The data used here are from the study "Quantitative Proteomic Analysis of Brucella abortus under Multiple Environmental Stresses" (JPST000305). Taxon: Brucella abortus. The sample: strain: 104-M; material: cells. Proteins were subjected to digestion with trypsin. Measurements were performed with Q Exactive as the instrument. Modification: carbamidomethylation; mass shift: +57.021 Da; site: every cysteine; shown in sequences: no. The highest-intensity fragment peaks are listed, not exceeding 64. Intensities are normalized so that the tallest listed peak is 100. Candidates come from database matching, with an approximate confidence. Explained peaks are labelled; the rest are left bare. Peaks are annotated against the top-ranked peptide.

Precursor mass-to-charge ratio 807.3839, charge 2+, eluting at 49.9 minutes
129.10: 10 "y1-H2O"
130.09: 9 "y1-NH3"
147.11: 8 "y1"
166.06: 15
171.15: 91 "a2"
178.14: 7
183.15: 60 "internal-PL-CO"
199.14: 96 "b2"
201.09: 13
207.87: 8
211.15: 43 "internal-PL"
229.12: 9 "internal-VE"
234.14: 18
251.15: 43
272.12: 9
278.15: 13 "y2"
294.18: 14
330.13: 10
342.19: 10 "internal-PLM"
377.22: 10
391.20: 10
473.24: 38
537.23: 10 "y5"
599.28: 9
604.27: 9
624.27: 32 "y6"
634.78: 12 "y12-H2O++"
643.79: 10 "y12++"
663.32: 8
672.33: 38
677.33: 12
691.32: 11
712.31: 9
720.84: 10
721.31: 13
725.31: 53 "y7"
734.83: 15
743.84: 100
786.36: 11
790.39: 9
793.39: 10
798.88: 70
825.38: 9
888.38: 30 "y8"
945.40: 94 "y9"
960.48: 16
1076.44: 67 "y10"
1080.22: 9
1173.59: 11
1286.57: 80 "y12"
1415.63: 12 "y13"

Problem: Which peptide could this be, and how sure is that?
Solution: {"VVEPLMGYTSSGDMK": "near certain"}